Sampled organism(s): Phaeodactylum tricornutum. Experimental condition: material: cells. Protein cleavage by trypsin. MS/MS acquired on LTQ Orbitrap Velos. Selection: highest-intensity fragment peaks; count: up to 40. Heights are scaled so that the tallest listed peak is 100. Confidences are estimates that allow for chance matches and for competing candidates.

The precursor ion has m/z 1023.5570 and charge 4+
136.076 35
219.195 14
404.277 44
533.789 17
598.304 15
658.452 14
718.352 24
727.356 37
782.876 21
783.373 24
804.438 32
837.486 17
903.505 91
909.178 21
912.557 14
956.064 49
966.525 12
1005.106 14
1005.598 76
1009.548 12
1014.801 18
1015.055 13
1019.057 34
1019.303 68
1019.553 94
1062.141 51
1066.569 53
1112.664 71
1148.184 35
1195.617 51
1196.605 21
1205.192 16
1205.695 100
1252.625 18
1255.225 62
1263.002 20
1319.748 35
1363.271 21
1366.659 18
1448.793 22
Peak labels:
| m/z | ion |
|---|---|
| 658.452 | y3++ +K[iTRAQ8plex]K[iTRAQ8plex]K[iTRAQ8plex] |
| 912.557 | y7++ |
| 956.064 | y8++ +S |
| 1005.598 | y9++ +V |
| 1062.141 | y10++ +I |
| 1112.664 | y11++ +T |
| 1148.184 | y12++ +A |
| 1205.695 | y13++ +D |
| 1255.225 | y14++ +V |
| 1319.748 | y15++ +E |
| 1363.271 | y16++ +S |
| 909.178 | y16+++ |
| 1448.793 | y18++ +GN |
| 404.277 | b1 +[iTRAQ8plex]-V |
| 804.438 | b5 |
| 903.505 | b6 +V |
| 1066.569 | b7 +Y |
| 1195.617 | b8 +E |
| 1252.625 | b9 +G |
| 1366.659 | b10 +N |
| 1019.057 | precursor-H2O++++ |
| 1019.303 | precursor-NH3++++ |
| 136.076 | immonium Y |
| 1019.553 | precursor-NH3++++ iso1 |
What it could be:
- [iTRAQ8plex]-VGLDDVYEGNSEVDATIVSTEYDK[iTRAQ8plex]K[iTRAQ8plex]K[iTRAQ8plex], probability 0.99
Modified residues: an iTRAQ 8-plex tag on the N-terminus, an iTRAQ 8-plex tag on K24, an iTRAQ 8-plex tag on K25 and an iTRAQ 8-plex tag on K26; Molecular formula: C152[13C]28H292N42[15N]4O60; Theoretical neutral mass: 4090.2033 Da; Error: -1.1 ppm; Intensity explained: 79%; Bond coverage: 17 of 25; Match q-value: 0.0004; Protein match: Large ribosomal subunit protein uL18 C-terminal eukaryotes domain-containing protein (PTTT1_LOCUS2792, A0A8J9RYD6); Location: 112-137; Taxon: Phaeodactylum tricornutum; Precursor neutral mass: 4090.199 Da; Order not shown by the fragments: G2-D5, T20-D23